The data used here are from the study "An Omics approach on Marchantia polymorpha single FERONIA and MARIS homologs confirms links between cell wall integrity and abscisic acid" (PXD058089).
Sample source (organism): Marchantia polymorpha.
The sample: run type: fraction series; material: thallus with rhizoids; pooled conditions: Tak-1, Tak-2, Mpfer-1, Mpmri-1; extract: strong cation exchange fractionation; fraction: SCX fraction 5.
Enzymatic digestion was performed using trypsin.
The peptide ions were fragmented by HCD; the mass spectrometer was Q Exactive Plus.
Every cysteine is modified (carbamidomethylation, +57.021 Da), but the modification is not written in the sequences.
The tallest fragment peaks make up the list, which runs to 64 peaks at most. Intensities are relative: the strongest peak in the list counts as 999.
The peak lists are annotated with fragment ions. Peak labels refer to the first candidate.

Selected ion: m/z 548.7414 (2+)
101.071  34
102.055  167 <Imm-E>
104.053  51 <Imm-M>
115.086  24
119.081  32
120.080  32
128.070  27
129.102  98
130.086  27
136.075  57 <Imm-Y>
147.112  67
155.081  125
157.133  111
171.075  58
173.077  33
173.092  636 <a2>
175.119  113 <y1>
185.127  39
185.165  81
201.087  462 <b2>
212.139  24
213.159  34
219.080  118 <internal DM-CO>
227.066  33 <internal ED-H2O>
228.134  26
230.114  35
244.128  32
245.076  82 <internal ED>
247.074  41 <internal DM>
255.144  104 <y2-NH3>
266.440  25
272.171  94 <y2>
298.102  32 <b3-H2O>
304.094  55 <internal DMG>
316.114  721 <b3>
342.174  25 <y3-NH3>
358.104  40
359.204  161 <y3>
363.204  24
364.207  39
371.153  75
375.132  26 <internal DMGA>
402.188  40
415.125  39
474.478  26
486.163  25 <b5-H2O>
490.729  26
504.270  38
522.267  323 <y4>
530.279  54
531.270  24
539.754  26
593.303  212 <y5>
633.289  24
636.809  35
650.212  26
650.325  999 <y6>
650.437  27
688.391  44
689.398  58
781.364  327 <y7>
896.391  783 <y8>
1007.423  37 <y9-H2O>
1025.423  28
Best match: AEDMGAYSPR
Match probability: 99%
Mods: none
Chemical formula: C45H69N13O17S
Calculated monoisotopic mass: 1095.4655 Da
Precursor mass error: +2.5 ppm
Explained intensity: 77%
Observed mass: 1095.468 Da
Residues the ladder does not order: A1-E2